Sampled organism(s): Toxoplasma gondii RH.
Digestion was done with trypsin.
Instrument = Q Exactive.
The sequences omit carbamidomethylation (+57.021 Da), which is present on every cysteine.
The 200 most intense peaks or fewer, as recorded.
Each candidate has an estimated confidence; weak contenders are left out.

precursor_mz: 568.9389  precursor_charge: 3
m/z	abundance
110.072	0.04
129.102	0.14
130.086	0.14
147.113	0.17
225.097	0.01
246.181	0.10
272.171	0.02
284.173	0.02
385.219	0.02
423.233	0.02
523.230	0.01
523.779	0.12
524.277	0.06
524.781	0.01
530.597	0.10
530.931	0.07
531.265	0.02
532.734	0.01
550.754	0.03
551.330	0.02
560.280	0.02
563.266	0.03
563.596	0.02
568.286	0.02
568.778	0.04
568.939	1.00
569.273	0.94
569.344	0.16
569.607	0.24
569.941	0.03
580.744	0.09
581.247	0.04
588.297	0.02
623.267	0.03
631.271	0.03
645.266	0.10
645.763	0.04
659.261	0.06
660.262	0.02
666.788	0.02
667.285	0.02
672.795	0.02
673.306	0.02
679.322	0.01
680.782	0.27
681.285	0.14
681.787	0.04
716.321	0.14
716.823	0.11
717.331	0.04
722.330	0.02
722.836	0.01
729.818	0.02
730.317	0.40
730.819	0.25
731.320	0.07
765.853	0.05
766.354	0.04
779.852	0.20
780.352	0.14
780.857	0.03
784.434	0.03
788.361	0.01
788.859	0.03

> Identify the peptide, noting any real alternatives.
DREEETREDEAVVK
Chance of being right: 0.99

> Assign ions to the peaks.
parent+++ (568.939), parent+++ 13C (569.273), b12++ (730.317), b11++ (680.782), b12++ 13C (730.819), parent+++ 13C2 (569.607), b13++ (779.852), y1 (147.113), b13++ 13C (780.352), b11++ 13C (681.285), y1-NH3 (130.086), y1-H2O (129.102), y9++ (523.779), b10++ (645.266), y2 (246.181), y13+++ (530.597), b9++ (580.744), y13+++ 13C (530.931), b12++ 13C2 (731.320), b5 (659.261), y9++ 13C (524.277), b11++ 13C2 (681.787), b10++ 13C (645.763), b9++ 13C (581.247), b13++ 13C2 (780.857), parent+++ 13C3 (569.941), a5 (631.271), parent-NH3+++ (563.266), parent-NH3+++ 13C (563.596), y13+++ 13C2 (531.265), y10++ (588.297), b5 13C (660.262), b8++ (523.230), y9++ 13C2 (524.781)